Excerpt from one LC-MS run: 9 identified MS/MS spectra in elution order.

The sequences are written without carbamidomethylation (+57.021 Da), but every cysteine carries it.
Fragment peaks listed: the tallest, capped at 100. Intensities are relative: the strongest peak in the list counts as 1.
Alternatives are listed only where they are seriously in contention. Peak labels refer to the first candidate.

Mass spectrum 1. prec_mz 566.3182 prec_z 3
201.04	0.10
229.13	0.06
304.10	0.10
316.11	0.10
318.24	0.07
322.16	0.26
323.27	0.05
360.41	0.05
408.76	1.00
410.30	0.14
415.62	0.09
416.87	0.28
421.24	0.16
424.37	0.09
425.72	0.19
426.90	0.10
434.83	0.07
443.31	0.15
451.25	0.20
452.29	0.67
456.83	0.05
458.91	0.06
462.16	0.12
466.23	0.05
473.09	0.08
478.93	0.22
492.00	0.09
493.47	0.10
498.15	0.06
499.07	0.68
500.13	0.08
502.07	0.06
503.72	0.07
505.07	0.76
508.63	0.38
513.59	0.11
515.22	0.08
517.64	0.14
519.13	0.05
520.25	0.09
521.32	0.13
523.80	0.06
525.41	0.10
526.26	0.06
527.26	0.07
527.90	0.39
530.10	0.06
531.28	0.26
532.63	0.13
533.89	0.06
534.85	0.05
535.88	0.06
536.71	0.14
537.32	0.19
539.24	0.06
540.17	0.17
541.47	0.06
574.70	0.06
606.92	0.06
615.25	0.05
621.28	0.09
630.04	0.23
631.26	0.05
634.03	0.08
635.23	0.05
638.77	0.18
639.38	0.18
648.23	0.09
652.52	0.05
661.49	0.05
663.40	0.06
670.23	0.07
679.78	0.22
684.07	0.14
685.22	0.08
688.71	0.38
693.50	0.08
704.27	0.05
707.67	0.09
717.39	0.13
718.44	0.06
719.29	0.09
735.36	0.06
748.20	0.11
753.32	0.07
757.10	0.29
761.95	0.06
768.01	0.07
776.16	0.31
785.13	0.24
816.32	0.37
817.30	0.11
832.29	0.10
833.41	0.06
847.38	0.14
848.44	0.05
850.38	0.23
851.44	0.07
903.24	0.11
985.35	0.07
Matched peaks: y5 at 639.38; y6 +N at 753.32; y7 +P at 850.38; y7^2+ at 425.72; y11^2+ at 638.77; y12^2+ +V at 688.71; y13^2+ +H at 757.10; y13^3+ at 505.07; b3 +AIH at 322.16; b4 +V at 421.24; b8 at 847.38; b8^2+ at 424.37; b12^2+ at 634.03; b13^2+ +F at 707.67; b14^2+ +H at 776.16; y5-H2O at 621.28; y6-H2O at 735.36; b5-H2O at 531.28; b3-H2O or b6^2+ at 304.10; b8 isotope at 848.44; y7 isotope at 851.44
Match: AIHVKGQLPNAHFHK
P(correct): 99%
Explained intensity: 28% | Species: Schizosaccharomyces pombe | Precursor neutral mass: 1695.933 Da

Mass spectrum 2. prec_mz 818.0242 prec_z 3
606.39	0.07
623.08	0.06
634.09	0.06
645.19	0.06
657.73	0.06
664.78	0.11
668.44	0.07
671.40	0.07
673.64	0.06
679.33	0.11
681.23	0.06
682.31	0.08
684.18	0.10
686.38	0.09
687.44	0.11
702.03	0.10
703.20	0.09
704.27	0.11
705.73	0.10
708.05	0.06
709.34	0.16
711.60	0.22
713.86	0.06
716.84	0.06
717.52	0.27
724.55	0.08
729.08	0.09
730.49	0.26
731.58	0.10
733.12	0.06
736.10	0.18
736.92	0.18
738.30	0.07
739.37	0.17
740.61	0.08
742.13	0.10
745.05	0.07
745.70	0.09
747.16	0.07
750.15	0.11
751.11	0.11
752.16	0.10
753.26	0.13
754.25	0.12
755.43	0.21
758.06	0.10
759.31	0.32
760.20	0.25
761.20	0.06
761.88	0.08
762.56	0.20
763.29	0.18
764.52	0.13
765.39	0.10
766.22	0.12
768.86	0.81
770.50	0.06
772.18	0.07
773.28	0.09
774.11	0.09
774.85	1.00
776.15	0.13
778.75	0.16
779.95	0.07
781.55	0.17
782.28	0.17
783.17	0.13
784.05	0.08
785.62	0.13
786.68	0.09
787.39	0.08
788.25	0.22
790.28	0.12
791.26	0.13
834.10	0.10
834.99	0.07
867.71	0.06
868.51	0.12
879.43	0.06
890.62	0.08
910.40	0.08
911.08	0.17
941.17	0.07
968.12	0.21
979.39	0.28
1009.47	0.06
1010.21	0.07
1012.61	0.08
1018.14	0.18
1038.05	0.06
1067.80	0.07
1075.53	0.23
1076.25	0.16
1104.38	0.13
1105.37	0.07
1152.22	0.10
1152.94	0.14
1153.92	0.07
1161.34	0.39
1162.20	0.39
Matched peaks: b11^2+ at 709.34; b15^2+ at 910.40; b17^2+ +NT at 1018.14; b18^2+ +D at 1075.53; b20^2+ +GN at 1161.34
Match: DEKHQHDIEEREGSENTDGNL
P(correct): 99%
Explained intensity: 8% | Species: Schizosaccharomyces pombe | Precursor neutral mass: 2451.051 Da

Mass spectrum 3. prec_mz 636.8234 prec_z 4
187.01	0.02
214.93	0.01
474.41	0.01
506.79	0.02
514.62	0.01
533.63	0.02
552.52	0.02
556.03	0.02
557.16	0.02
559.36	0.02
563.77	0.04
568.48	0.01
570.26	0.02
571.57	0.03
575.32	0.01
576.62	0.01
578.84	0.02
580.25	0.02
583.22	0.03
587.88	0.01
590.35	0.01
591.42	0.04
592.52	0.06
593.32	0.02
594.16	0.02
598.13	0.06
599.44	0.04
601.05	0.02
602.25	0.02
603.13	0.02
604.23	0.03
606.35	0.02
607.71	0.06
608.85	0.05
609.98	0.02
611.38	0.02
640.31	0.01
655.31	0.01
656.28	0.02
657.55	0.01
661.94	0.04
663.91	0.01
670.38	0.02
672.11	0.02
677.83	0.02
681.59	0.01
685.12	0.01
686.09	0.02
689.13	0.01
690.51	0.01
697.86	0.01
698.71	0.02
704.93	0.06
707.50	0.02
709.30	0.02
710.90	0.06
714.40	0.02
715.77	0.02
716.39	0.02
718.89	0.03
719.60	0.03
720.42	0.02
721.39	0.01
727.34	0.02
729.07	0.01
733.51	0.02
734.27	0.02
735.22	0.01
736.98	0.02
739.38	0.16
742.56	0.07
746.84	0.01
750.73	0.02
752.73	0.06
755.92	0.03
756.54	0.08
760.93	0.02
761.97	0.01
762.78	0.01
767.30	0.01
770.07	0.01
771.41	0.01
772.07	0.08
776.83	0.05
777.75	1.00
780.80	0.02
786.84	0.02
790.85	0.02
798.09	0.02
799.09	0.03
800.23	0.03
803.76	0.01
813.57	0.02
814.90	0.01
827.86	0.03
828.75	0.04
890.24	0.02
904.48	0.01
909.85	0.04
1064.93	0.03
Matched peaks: y12^2+ at 719.60; y14^2+ +GC at 827.86; y19^3+ at 739.38; y20^3+ +D at 777.75; b5 at 557.16; b6 +V at 656.28; b7 +A at 727.34
Match: DVDARVAYGCQQAYKM(ox)NILKKG
P(correct): 99%
Explained intensity: 36% | Species: Schizosaccharomyces pombe | Precursor neutral mass: 2543.264 Da

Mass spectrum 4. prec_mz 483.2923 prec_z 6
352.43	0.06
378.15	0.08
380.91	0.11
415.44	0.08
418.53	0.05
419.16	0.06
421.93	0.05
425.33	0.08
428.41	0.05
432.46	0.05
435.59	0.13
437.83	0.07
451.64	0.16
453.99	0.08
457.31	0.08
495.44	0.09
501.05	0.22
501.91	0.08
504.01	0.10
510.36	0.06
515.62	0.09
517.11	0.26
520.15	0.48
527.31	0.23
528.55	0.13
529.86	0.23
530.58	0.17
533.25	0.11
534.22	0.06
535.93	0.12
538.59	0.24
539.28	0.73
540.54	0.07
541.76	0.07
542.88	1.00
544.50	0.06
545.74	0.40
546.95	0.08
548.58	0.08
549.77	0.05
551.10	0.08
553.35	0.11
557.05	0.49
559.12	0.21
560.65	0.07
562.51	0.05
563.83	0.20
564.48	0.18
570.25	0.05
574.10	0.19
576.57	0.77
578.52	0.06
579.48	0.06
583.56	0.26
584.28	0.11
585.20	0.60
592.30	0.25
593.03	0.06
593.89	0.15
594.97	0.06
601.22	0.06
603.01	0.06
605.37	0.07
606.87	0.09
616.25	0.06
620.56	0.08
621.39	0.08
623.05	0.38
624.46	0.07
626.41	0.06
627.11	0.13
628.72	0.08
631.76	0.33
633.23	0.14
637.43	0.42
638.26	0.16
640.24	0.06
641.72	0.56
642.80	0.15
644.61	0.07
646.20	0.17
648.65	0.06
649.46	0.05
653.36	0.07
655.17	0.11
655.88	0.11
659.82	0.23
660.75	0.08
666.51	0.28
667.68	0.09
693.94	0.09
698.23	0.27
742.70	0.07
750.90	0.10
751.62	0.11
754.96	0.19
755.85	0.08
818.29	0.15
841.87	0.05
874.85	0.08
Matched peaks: y11^2+ at 637.43; y13^2+ +NL at 750.90; y15^3+ +LL at 576.57; b12^2+ at 641.72; b14^2+ +LN at 754.96
Match: DAKSKNARLALLLNLSKTPTRETLIK
P(correct): 90%
Explained intensity: 13% | Species: Schizosaccharomyces pombe | Precursor neutral mass: 2893.710 Da

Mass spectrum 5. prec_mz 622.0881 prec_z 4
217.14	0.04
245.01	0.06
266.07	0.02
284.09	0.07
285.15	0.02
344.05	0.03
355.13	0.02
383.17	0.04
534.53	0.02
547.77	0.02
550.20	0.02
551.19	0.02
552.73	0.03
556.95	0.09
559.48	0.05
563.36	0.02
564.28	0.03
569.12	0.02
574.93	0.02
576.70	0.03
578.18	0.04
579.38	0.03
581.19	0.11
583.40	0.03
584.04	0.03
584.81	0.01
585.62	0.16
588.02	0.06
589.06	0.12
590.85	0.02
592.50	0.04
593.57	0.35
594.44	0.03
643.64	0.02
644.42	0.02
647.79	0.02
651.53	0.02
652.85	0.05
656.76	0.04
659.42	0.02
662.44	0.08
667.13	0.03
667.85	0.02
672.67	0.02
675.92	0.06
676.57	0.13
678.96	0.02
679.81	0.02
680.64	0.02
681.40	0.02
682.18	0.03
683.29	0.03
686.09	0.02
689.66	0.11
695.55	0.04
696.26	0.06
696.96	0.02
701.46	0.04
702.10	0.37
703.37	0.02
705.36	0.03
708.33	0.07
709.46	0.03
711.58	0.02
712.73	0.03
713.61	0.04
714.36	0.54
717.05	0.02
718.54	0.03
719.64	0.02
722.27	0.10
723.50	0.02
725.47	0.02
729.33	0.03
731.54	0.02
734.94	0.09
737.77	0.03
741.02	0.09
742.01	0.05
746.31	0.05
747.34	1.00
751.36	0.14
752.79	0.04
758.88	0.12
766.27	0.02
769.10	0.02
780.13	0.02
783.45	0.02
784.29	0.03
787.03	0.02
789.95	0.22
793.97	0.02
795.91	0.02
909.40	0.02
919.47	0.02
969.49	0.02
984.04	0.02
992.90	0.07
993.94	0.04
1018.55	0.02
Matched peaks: y13^2+ at 747.34; y18^3+ at 702.10; y20^3+ +AV at 758.88; b6 at 593.57; b6 isotope at 594.44
Match: DPAVPIKDRDEIVKALKENSFT
P(correct): 99%
Explained intensity: 30% | Species: Schizosaccharomyces pombe | Precursor neutral mass: 2484.323 Da

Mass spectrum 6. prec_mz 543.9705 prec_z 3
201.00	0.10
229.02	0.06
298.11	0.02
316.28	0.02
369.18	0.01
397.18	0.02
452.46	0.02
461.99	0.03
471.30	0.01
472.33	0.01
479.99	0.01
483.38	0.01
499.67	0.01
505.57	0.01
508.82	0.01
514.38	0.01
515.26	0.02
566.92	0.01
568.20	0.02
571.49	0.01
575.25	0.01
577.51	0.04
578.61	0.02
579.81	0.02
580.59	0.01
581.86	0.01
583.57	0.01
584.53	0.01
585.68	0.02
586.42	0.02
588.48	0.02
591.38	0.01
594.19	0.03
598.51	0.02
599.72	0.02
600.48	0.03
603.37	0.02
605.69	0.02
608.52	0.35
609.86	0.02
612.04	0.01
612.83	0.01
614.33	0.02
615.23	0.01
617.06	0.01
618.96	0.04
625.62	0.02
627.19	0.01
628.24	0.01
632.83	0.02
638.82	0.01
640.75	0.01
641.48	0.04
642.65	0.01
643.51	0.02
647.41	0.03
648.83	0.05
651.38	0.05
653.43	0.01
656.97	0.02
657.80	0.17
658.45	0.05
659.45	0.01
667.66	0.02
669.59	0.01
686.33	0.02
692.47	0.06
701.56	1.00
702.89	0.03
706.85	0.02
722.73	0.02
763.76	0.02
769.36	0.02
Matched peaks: y11^2+ at 608.52; y12^2+ +V at 657.80; y13^2+ +S at 701.56; b2 +DL at 229.02; y13-H2O^2+ at 692.47; b3-H2O at 298.11; b4-H2O at 397.18; a2 at 201.00
Match: DLSVGEALLKRPANF
P(correct): 99%
Explained intensity: 60% | Species: Schizosaccharomyces pombe | Precursor neutral mass: 1628.890 Da

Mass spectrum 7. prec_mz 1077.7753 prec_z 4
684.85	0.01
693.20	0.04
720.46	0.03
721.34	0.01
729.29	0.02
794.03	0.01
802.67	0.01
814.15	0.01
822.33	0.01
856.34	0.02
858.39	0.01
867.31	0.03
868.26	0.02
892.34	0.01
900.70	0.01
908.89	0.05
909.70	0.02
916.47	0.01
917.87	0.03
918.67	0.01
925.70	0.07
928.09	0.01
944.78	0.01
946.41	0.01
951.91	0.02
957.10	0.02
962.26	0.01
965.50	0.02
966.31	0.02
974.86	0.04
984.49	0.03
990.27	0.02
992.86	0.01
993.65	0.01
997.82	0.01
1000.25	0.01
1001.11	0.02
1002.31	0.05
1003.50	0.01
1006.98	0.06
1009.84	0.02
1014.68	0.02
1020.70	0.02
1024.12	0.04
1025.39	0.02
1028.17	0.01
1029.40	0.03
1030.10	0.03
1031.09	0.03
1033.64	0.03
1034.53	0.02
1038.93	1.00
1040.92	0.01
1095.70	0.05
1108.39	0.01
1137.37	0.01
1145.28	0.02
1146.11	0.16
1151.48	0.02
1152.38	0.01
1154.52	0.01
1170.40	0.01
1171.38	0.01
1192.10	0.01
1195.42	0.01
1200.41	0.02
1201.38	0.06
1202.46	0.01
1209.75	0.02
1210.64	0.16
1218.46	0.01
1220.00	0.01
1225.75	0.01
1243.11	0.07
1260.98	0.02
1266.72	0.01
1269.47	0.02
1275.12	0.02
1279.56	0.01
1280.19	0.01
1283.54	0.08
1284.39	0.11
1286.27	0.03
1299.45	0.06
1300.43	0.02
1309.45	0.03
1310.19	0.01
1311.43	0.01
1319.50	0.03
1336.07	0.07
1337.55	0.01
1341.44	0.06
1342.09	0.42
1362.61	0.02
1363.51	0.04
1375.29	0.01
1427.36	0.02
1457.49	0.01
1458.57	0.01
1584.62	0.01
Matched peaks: y15^2+ at 925.70; y17^2+ +PE at 1038.93; y24^2+ at 1427.36; y34^3+ at 1342.09
Match: DAVPAEGSEREQWESAFETIPEPLTKKEREEFLATCK
P(correct): 90%
Explained intensity: 38% | Species: Schizosaccharomyces pombe | Precursor neutral mass: 4307.072 Da

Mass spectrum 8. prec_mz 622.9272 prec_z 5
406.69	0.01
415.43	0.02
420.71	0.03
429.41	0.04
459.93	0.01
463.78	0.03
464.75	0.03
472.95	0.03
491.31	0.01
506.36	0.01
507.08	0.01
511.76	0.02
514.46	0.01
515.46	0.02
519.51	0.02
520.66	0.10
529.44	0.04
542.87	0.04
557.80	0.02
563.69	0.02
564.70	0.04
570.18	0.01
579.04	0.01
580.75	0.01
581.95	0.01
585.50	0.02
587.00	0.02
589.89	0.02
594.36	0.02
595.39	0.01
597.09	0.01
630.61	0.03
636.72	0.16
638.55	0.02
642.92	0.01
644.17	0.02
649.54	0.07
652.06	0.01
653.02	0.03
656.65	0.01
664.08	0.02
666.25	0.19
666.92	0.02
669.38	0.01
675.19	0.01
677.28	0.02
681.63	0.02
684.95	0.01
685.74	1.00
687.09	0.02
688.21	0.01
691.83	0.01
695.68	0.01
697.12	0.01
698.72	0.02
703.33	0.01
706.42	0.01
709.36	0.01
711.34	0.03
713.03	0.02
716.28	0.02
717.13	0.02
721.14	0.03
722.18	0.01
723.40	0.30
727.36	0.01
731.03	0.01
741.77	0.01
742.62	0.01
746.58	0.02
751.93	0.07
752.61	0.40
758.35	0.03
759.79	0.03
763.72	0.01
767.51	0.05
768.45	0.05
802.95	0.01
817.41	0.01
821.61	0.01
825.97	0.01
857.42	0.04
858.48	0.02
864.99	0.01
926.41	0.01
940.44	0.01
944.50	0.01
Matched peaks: y18^3+ at 636.72; y20^3+ +LF at 723.40; b7 at 758.35; b8 +V at 857.42; y19^3+ or b20^3+ at 685.74; b8 isotope at 858.48
Match: DDRVTGNVSLFAPQARLAAAEERGGIIHF
P(correct): 90%
Explained intensity: 41% | Species: Schizosaccharomyces pombe | Precursor neutral mass: 3109.600 Da

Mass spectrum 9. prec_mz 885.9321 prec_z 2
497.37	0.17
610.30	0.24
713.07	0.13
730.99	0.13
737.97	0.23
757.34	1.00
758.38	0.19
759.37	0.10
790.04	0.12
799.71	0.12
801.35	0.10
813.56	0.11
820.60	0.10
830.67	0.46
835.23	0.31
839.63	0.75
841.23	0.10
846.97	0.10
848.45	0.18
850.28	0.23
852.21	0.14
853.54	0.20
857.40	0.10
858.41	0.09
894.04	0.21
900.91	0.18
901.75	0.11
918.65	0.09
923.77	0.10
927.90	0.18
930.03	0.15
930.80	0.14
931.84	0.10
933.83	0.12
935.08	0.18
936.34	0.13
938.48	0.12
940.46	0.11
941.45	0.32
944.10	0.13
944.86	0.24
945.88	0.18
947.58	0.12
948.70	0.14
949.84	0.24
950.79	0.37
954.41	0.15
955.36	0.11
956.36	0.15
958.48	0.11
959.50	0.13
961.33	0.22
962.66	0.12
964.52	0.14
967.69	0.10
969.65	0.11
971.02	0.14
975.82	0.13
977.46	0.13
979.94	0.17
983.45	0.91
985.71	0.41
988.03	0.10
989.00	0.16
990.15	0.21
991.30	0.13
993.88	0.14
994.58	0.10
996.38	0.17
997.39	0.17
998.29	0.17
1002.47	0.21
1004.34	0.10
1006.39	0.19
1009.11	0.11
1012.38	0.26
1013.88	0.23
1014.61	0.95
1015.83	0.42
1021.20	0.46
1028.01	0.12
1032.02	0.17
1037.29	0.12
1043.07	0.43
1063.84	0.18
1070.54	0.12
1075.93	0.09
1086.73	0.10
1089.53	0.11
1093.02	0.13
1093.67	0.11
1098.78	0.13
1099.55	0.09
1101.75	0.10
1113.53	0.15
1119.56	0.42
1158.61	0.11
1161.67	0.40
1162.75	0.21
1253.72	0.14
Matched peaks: y6 at 610.30; y7 +F at 757.34; y9 +AI at 941.45; y12 +KLA at 1253.72; b10 at 1014.61; b11 +F at 1161.67; y7 isotope at 758.38; b11 isotope at 1162.75
Match: DESSVKLAAIFGGQGYE
P(correct): 90%
Explained intensity: 17% | Species: Schizosaccharomyces pombe | Precursor neutral mass: 1769.850 Da

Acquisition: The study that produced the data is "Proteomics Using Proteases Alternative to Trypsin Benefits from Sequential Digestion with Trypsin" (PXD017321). The specimen is from Schizosaccharomyces pombe OY26. Recorded for this sample: strain: oy26; material: whole cell lysate; extract: in-gel digest with AspN. enzyme=Asp-N. Fragmentation was carried out by CID, with LTQ Orbitrap Elite as the instrument. The fragment scans are low resolution (about ±0.5 m/z).